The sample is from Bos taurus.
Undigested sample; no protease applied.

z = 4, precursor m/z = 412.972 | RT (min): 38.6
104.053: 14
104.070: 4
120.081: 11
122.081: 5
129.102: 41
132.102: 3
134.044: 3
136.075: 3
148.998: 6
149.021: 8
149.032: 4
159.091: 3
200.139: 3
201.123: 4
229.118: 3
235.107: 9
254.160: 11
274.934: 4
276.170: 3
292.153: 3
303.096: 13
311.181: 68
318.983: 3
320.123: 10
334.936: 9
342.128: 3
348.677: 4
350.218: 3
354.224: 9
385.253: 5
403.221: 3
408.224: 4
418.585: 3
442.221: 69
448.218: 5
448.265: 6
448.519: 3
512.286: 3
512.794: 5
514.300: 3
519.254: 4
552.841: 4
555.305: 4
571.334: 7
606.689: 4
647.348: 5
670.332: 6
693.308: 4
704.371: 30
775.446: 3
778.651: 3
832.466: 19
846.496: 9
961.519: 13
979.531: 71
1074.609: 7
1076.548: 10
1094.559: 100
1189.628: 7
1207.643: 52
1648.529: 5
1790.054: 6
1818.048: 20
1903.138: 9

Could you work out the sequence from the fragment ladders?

Converting the precursor at m/z 412.972 (4+) to neutral mass gives 1647.859 Da.

y ions: C-terminus first, starting mass water plus a proton (19.018):
y1 134.044: +115.026 = D
y2 320.123: +186.079 = W
y3 448.218: +128.095 = K
y4 519.254: +71.036 = A
y5 647.348: +128.094 = K
y6 704.371: +57.023 = G
y7 832.466: +128.095 = K
y8 979.531: +147.065 = F
y9 1094.559: +115.028 = D
y10 1207.643: +113.084 = L/I
Gap between the last y ion and the whole peptide (MH+): 441.22 = an unassigned stretch

Here is the b series, read from the N-terminus and starting from a proton (1.007):
b2 254.160: +253.153 = a gap (could be P + R, in either order)
b3 311.181: +57.021 = G
b4 442.221: +131.040 = M
b5 555.305: +113.084 = L/I
b6 670.332: +115.027 = D

Reading, N- to C-terminus: <gap 253.153>GMLDFKGKAKWD (unresolved stretches are given as masses). L stands for leucine or isoleucine, which have the same mass.

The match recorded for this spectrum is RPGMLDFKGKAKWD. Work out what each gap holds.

Gap 253.153 -> RP (253.154)
Calculated mass 1647.856 Da; observed 1647.859 Da.

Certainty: high
Ions assigned: Imm-M at 104.053, Imm-F at 120.081, y1 at 134.044, Imm-W at 159.091, internal-KA at 200.139, internal-LD-CO at 201.123, internal-LD at 229.118, b2 at 254.160, internal-FK at 276.170, b3 at 311.181, y2 at 320.123, internal-KGKA at 385.253, y10^3 at 403.221, y7-NH3^2 at 408.224, b4 at 442.221, y3 at 448.218, y4 at 519.254, b5 at 555.305, y5 at 647.348, b6 at 670.332, y6 at 704.371, y7 at 832.466, y8-H2O at 961.519, y8 at 979.531, y9-H2O at 1076.548, y9 at 1094.559, y10-H2O at 1189.628, y10 at 1207.643